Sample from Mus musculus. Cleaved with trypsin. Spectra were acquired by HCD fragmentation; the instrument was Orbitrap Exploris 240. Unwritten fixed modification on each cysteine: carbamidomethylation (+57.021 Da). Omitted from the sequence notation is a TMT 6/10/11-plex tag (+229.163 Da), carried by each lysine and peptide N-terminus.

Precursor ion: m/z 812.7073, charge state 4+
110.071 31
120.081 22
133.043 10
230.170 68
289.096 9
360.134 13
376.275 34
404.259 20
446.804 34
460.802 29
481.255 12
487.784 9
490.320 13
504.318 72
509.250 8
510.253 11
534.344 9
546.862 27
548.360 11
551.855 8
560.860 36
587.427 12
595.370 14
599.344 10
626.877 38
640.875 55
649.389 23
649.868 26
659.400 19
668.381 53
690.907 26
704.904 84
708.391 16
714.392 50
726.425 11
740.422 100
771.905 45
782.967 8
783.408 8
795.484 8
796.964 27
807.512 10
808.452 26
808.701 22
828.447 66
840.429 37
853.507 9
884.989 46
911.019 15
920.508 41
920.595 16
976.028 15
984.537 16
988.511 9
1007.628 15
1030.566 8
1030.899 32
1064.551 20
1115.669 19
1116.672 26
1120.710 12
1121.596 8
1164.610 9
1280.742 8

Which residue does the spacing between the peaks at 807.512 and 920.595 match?
Taking the difference yields 113.083, in agreement with leucine or isoleucine (L/I), residue mass 113.084.

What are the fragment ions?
{"376.275": "y1", "668.381": "y3", "783.408": "y4", "840.429": "y5", "599.344": "y6 2+", "649.868": "y7 2+", "714.392": "y8 2+", "771.905": "y9 2+", "828.447": "y10 2+", "884.989": "y11 2+", "920.508": "y12 2+", "984.537": "y13 2+", "1064.551": "y14 2+", "1164.610": "y16 2+", "587.427": "b1", "807.512": "b3", "404.259": "b3 2+", "920.595": "b4", "460.802": "b4 2+", "1007.628": "b5", "504.318": "b5 2+", "1120.710": "b6", "560.860": "b6 2+", "1280.742": "b7", "640.875": "b7 2+", "704.904": "b8 2+", "740.422": "b9 2+", "796.964": "b10 2+", "853.507": "b11 2+", "911.019": "b12 2+", "976.028": "y13-NH3 2+", "551.855": "b6-H2O 2+", "808.452": "precursor-NH3 4+", "289.096": "internal CQ", "360.134": "internal CQA", "133.043": "imm(C(cam))", "230.170": "intact tag", "808.701": "precursor-NH3 4+ 13C"}

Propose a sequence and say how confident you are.
KYGISLCQAILDETKGDYEK (0.99)

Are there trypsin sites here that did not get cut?
Yes, 2; the enzyme did not cut after K1 and K15.

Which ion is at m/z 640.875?
You are looking at b7 2+ at m/z 640.875, which corresponds to the first 7 residues (KYGISLC), charge 2+.